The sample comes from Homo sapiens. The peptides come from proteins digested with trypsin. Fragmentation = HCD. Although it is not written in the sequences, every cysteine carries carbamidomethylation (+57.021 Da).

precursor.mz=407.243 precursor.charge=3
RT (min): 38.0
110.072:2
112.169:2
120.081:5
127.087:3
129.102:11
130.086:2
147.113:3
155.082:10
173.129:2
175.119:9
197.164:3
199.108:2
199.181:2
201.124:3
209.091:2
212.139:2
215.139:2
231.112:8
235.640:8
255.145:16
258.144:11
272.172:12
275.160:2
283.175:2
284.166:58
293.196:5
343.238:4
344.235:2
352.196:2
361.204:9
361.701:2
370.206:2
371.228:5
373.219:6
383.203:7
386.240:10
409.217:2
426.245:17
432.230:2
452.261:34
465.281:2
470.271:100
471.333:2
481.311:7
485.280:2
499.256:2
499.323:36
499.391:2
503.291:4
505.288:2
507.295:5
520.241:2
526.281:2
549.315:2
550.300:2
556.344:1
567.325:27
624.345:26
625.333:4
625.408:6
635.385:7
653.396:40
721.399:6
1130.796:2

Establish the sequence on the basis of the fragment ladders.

Precursor m/z 407.243, charge 3+, neutral mass 1218.707 Da.

y series, read from the C-terminus, starting from water plus a proton (19.018):
y1 175.119: +156.101 = R
y2 272.172: +97.053 = P
y3 373.219: +101.047 = T
y4 470.271: +97.052 = P
y5 567.325: +97.054 = P
y6 624.345: +57.020 = G
y7 721.399: +97.054 = P
Step from the final y ion to the whole peptide (MH+): 498.32 = a stretch of undetermined residues

b series, reading in from the N-terminus, initial value a proton (1.007):
b(n) 386.240: +385.233 = a stretch of undetermined residues
b(n) 499.323: +113.083 = L/I
b(n) 653.396: +154.073 = a gap that may be G + P (this step gives no order)

Together the steps give {385.233}LPGPPTPR, with each open stretch written as its mass. Each L may be isoleucine.

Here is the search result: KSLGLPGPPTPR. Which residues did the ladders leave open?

KSLG accounts for the 385.233 gap (calc. 385.233).
Whole peptide: calculated 1218.708 Da, measured 1218.707.

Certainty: 99%
What each peak is: y1+ (175.119), y2+ (272.172), y3+ (373.219), y4+ (470.271), y4++ (235.640), y5+ (567.325), y5++ (284.166), y6+ (624.345), y7+ (721.399), y7++ (361.204), b4+ (386.240), b5+ (499.323), b7+ (653.396), y2-NH3+ (255.145), y4-H2O+ (452.261), y5-H2O+ (549.315), y5-NH3+ (550.300), y5-H2O++ (275.160), y7-H2O++ (352.196), b2-NH3+ (199.108), b5-H2O+ (481.311), b7-H2O+ (635.385), int(PG-CO) (127.087), int(PG) (155.082), int(SL-CO) (173.129), int(SL) (201.124), int(SLG) (258.144), int(SLGL) (371.228)